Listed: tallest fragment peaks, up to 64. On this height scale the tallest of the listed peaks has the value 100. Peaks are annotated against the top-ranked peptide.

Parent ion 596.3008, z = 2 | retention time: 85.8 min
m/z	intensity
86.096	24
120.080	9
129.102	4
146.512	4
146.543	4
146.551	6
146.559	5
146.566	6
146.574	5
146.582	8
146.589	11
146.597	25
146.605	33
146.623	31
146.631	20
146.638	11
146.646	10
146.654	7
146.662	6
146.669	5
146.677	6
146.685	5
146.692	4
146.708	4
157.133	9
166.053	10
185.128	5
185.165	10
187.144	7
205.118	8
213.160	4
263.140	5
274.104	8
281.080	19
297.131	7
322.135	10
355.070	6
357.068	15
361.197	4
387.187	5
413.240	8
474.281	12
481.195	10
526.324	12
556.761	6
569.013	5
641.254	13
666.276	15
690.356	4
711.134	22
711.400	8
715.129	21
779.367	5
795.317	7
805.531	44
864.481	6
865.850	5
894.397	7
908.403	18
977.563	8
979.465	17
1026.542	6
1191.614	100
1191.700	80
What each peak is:
y1 166.053
y2 281.080
y4 481.195
y6 666.276
y7 779.367
y8 894.397
b2 185.128
b4 413.240
b5 526.324
b7 711.400
b10 1026.542
a2 157.133
imm(L/I) 86.096
What it could be:
1) ALIDLGQSIDM[Oxidation]: secure
Elemental formula: C50H86N12O19S
Theoretical neutral mass: 1190.5853 Da
Precursor mass error: +1.5 ppm
Cleavages seen: 7 of 10
From protein: Mitotic checkpoint serine/threonine-protein kinase BUB1 (BUB1, O43683)
Position in protein: 943-953
Taxon: Homo sapiens
Precursor neutral mass: 1190.587 Da
Order not shown by the fragments: A1-L2, G6-Q7, S8-I9

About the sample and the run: Sample from Homo sapiens. The sample: run type: fraction series; strain: SK-N-MC expressing HLA-A*02:01; material: cells; health: Ewing sarcoma; treatment: untreated; extract: HLA class I peptides (bb7.2 immunoprecipitation); fraction: 2. Take into account that no protease digestion was applied to these peptides. Instrument = Orbitrap Fusion.